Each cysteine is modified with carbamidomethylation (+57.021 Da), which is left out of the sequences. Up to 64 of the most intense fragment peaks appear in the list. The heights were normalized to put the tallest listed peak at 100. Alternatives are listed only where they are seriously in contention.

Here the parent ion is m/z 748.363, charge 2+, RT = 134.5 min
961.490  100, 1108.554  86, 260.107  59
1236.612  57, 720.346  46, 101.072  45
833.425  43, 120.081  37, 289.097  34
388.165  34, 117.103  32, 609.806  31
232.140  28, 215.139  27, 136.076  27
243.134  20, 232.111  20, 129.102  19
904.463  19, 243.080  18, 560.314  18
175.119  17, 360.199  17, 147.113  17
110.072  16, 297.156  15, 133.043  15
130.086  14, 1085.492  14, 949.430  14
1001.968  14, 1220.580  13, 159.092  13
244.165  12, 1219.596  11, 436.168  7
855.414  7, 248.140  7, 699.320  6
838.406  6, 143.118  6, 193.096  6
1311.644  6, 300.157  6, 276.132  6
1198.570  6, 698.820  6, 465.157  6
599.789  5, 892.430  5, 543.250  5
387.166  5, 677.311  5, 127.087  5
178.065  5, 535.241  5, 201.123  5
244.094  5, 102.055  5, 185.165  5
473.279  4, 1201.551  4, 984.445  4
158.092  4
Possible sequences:
* VCQFGALCSLQGR, probability 99%
Formula: C62H102N20O19S2; Monoisotopic mass: 1494.7072 Da; Explained intensity: 66%; Backbone bonds with an ion: 12 of 12; Source protein: Sacsin (SACS, Q9NZJ4); Residues: 3989-4001; Neutral mass: 1494.711 Da; Order not shown by the fragments: none
Ions assigned: 101.072 (Imm-Q); 120.081 (Imm-F); 133.043 (Imm-C(cam)); 158.092 (y1-NH3); 175.119 (y1); 201.123 (internal-SL); 232.111 (a2); 232.140 (y2); 248.140 (internal-QF-CO); 260.107 (b2); 276.132 (internal-QF); 289.097 (internal-CQ); 360.199 (y3); 388.165 (b3); 473.279 (y4); 535.241 (b4); 560.314 (y5); 609.806 (y11-H2O^2); 698.820 (y12^2); 699.320 (y12^2 iso1); 720.346 (y6); 833.425 (y7); 904.463 (y8); 961.490 (y9); 1108.554 (y10); 1219.596 (y11-NH3); 1236.612 (y11)

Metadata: Sample species: Homo sapiens. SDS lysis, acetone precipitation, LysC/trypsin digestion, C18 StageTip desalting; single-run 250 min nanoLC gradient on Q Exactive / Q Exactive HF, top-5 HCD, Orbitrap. Sample details: material: cell line; strain: TOV112DR. Protease: trypsin. Fragmentation type: HCD.